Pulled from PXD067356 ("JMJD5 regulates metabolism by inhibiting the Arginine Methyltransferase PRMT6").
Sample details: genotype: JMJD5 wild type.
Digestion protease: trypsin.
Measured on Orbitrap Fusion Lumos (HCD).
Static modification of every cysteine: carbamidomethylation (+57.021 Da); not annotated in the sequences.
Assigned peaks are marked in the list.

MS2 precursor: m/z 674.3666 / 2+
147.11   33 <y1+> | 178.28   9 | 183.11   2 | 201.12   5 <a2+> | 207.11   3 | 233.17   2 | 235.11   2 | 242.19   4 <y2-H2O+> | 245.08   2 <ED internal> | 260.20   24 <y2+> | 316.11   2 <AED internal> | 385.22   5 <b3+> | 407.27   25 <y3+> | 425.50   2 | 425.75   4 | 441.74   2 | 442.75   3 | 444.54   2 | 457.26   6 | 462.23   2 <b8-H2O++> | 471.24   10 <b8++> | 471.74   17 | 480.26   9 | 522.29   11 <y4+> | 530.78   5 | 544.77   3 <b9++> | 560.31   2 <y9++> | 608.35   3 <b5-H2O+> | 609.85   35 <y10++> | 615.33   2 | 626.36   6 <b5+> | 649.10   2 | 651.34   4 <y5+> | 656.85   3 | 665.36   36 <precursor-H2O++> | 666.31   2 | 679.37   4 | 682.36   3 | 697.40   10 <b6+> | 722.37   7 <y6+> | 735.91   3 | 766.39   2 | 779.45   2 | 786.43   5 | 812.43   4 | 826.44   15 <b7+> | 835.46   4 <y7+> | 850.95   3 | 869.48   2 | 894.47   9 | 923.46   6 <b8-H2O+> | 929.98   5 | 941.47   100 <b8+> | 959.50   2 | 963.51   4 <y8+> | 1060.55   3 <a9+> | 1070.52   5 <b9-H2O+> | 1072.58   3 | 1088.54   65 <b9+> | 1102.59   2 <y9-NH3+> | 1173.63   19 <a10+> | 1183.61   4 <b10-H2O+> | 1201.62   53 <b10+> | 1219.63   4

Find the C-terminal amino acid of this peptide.
K, that is, lysine.

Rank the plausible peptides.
{"EVRQLAEDFLK": "99%"}

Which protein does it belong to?
Probable ATP-dependent RNA helicase DDX5 (DDX5, P17844, Homo sapiens), residues 285 to 295 (shared; other genes: 1).

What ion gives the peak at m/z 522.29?
The ion y4+ gives the peak at m/z 522.29; it corresponds to the last 4 residues (DFLK), charge 1+.

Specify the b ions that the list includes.
b3, b5, b6, b7, b8, b9 and b10.

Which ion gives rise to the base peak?
At m/z 941.47 the ion is b8+, which denotes the first 8 residues (EVRQLAED), charge 1+.